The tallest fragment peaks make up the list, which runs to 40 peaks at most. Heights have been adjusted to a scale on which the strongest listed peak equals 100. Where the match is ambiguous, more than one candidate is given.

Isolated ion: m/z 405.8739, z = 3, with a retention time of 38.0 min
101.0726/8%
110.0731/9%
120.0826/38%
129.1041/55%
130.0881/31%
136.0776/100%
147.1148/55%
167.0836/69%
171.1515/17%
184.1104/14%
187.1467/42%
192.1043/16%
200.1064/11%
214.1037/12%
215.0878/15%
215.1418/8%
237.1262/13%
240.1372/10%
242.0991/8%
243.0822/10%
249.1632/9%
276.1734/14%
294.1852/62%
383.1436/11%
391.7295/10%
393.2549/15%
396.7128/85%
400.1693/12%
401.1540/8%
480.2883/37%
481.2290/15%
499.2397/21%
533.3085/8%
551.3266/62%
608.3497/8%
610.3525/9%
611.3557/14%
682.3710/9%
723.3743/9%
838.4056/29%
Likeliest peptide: YTIDDADKFK, very strong, 99%
Modifications: none
Error: +14.7 ppm
Explained intensity: 42%
Bond coverage: 5 of 9
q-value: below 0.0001
Organism: Leuconostoc gelidum
Fragment annotation:
101.0726/8% <n/a>
110.0731/9% <n/a>
120.0826/38% <Imm-F>
129.1041/55% <y1-H2O>
130.0881/31% <y1-NH3>
136.0776/100% <Imm-Y>
147.1148/55% <y1>
167.0836/69% <n/a>
171.1515/17% <n/a>
184.1104/14% <n/a>
187.1467/42% <n/a>
192.1043/16% <n/a>
200.1064/11% <n/a>
214.1037/12% <n/a>
215.0878/15% <n/a>
215.1418/8% <n/a>
237.1262/13% <a2>
240.1372/10% <n/a>
242.0991/8% <n/a>
243.0822/10% <n/a>
249.1632/9% <n/a>
276.1734/14% <y2-H2O>
294.1852/62% <y2>
383.1436/11% <n/a>
391.7295/10% <n/a>
393.2549/15% <n/a>
396.7128/85% <n/a>
400.1693/12% <n/a>
401.1540/8% <n/a>
480.2883/37% <n/a>
481.2290/15% <n/a>
499.2397/21% <n/a>
533.3085/8% <n/a>
551.3266/62% <n/a>
608.3497/8% <y5>
610.3525/9% <n/a>
611.3557/14% <n/a>
682.3710/9% <n/a>
723.3743/9% <y6>
838.4056/29% <y7>
Another precursor seems to contribute: QMASVFK, 2+, precursor 405.72. Ions: 393.2549 [y3]; 480.2883 [y4]; 551.3266 [y5]; 682.3710 [y6]

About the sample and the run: The proteins had been digested by trypsin. The instrument was Q Exactive HF-X, and the fragmentation method was HCD.